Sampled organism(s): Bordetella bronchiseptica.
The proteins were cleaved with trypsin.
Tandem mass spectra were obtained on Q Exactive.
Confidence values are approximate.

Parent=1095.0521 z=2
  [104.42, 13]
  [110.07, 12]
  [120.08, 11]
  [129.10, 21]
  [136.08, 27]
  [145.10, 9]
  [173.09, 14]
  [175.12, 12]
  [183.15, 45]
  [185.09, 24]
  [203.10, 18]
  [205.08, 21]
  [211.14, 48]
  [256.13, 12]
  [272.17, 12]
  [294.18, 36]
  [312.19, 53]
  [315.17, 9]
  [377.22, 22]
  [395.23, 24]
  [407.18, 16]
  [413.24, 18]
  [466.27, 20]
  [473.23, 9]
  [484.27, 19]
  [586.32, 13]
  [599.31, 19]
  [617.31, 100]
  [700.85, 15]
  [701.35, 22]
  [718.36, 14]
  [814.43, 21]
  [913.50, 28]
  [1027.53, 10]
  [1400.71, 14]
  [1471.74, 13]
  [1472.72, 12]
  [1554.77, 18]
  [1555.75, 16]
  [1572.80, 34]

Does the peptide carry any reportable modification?
No, there is none to report.

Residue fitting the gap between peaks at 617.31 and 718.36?
Gap: 101.05 | Match: threonine (T) | Residue mass: 101.05

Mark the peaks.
{"145.10": "int(AT-CO)", "173.09": "int(AT)", "183.15": "int(PL-CO)", "185.09": "int(TT-H2O)", "203.10": "int(TT)", "205.08": "y2", "211.14": "int(PL)", "294.18": "int(TPL-H2O)", "312.19": "int(TPL)", "315.17": "b3", "407.18": "y4", "413.24": "int(TPLT)", "473.23": "b5", "586.32": "b6", "599.31": "y6-H2O", "617.31": "y6", "700.85": "b14 2+", "701.35": "b7", "718.36": "y7", "814.43": "b8", "913.50": "b9", "1027.53": "b10", "1400.71": "b14", "1471.74": "b15", "1554.77": "b16-H2O", "1555.75": "b16-NH3", "1572.80": "b16"}

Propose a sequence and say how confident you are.
KADGTLDIVNTSNAATPLTTAD, probability 99%

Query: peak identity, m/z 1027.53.
Ion: b10. m/z: 1027.53. Corresponds to the first 10 residues (KADGTLDIVN), charge 1+.

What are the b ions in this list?
b3, b5, b6, b7, b8, b9, b10, b14, b15 and b16.

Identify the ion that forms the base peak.
What appears at m/z 617.31 is y6, namely the last 6 residues (PLTTAD), charge 1+.

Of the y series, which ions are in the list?
y2, y4, y6 and y7.